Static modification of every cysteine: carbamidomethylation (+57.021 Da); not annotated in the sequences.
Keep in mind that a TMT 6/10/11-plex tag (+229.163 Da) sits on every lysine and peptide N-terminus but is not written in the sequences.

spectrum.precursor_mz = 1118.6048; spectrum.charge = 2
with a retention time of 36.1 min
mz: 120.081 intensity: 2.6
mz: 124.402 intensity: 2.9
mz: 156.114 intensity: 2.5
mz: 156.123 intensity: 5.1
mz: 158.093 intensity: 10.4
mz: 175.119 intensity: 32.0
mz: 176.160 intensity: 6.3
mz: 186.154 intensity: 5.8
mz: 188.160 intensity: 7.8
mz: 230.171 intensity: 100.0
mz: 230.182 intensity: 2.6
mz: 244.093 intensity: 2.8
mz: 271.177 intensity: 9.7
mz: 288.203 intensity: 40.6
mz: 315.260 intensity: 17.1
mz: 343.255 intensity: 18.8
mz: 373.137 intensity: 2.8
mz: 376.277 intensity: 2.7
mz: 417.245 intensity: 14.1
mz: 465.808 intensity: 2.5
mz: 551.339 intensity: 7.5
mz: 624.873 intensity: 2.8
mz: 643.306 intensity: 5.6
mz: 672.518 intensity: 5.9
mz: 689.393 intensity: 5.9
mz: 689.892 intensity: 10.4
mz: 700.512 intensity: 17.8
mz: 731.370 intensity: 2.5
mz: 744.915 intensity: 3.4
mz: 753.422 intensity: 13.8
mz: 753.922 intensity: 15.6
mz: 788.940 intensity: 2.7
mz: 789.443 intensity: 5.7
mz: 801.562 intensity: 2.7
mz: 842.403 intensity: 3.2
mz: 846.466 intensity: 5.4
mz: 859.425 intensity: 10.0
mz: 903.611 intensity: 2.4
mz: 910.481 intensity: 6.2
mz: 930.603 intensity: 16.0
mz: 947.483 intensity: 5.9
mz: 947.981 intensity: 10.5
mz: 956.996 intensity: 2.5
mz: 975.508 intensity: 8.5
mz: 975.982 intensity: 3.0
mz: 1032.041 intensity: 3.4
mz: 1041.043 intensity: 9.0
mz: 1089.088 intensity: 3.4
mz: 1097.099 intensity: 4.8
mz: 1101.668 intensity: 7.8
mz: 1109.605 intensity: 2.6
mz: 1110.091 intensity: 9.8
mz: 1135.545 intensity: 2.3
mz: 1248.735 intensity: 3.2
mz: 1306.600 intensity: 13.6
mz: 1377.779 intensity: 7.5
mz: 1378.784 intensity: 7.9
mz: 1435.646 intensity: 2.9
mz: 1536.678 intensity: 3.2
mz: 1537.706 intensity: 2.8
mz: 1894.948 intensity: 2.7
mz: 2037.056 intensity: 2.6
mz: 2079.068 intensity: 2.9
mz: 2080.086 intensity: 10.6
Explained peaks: 120.081 F immonium, 158.093 y1-NH3, 175.119 y1, 230.171 whole tag, 244.093 int NE, 271.177 y2-NH3, 288.203 y2, 315.260 a1, 343.255 b1, 373.137 int NEE, 417.245 y3, 624.873 b7++, 643.306 y5-NH3, 672.518 a2, 689.393 b8++, 700.512 b2, 731.370 y6, 744.915 b9-NH3++, 753.422 b9++, 753.922 b9++ M+1, 788.940 b10++, 801.562 b3, 842.403 y7-NH3, 859.425 y7, 910.481 b12++, 930.603 b4, 947.483 y14++, 947.981 y14++ M+1, 1101.668 b6, 1109.605 precursor-H2O++, 1110.091 precursor-NH3++, 1135.545 y9, 1248.735 b7, 1306.600 y11, 1377.779 b8, 1378.784 b8 M+1, 1435.646 y12
Candidates, best first:
1. IKTEGNFEQANEELR: 99%
PTMs: only the fixed ones
Elemental formula: C91[13C]8H160N24[15N]2O32
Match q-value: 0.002
Neutral mass: 2235.195 Da

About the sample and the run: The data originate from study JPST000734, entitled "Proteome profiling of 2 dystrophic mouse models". Sample: Mus musculus. The sample: strain: C57BL/6 background; material: tibialis anterior muscle; health: mixed: healthy and Duchenne muscular dystrophy models; time: 16 weeks of age; multiplexed genotypes: wild type, mdx, mdx52 (3 mice each); fraction: IEF fraction 51. Digestion: trypsin. Fragmentation was carried out by HCD, with Q Exactive as the instrument.